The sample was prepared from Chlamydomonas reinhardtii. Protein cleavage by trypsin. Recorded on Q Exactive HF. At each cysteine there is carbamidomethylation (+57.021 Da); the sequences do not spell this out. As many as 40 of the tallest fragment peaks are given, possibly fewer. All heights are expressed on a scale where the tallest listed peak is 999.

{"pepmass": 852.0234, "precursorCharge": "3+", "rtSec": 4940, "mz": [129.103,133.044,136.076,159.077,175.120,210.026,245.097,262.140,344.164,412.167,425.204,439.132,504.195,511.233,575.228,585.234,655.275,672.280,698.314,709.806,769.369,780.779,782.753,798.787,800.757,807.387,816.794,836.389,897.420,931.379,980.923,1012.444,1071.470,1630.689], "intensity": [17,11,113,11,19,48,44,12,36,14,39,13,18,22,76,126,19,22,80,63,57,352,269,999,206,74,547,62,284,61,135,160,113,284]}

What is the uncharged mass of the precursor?
First m/z − 1.00728, then × 3: 2553.048 Da.

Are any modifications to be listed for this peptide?
Yep: oxidation on M5.

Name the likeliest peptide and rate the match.
DAYPM(+15.99)VCAPDKDYDGAALCYDK [99%]

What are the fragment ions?
ion	m/z
y8	897.420
y14	1630.689
y9	1012.444
y17++	980.923
y4	585.234
imm. Y	136.076
y5	698.314
internal PM(+15.99)VCA	575.228
y12++	709.806
y16++	931.379
y6	769.369
y3	425.204
internal PM(+15.99)V	344.164
internal PM(+15.99)VC	504.195
y1-H2O	129.103
internal CYD	439.132
y2	262.140
imm. C(cam)	133.044
a2	159.077

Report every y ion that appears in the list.
y2, y3, y4, y5, y6, y8, y9, y12, y14, y16 and y17.